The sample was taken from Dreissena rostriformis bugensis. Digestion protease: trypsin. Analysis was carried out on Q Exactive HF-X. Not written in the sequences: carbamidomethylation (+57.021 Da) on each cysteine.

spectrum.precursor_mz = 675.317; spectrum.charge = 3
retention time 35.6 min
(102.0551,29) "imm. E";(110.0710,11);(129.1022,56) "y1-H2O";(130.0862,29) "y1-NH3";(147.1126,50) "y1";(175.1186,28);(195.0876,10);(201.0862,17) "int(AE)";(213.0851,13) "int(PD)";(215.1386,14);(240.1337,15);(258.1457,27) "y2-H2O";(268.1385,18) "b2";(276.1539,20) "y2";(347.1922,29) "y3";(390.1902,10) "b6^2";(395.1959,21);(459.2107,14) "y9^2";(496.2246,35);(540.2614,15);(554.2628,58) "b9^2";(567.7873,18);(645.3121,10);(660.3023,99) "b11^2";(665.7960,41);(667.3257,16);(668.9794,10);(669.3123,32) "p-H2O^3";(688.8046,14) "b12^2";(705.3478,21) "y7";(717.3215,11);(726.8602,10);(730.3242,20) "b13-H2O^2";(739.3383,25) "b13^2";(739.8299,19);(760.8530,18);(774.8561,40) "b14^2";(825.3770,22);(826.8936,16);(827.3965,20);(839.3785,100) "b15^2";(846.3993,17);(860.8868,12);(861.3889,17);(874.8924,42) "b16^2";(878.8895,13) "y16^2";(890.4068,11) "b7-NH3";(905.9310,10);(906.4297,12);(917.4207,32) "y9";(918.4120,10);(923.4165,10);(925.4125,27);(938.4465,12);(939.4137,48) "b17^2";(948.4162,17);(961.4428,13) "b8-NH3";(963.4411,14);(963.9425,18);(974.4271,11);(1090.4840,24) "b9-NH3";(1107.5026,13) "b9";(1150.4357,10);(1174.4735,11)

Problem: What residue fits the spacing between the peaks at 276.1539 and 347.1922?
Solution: That is a gap of 71.0383, so it matches alanine (A) (residue mass 71.0371).

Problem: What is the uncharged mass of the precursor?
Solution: 2022.929 Da, calculated as (m/z − 1.00728) × 3.

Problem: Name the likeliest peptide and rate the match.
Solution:
1. (-17.03)-QRPREEQAEPDGTAEAEK: 99%

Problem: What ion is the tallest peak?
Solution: m/z 839.3785 represents b15^2, namely the first 15 residues (QRPREEQAEPDGTAE), charge 2+.

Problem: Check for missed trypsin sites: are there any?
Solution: Missed cleavage count: 1; located after R4.

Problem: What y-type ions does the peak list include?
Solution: y1, y2, y3, y7, y9 and y16.

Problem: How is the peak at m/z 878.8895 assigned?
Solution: Peak at m/z 878.8895, assigned y16^2: the last 16 residues (PREEQAEPDGTAEAEK), charge 2+.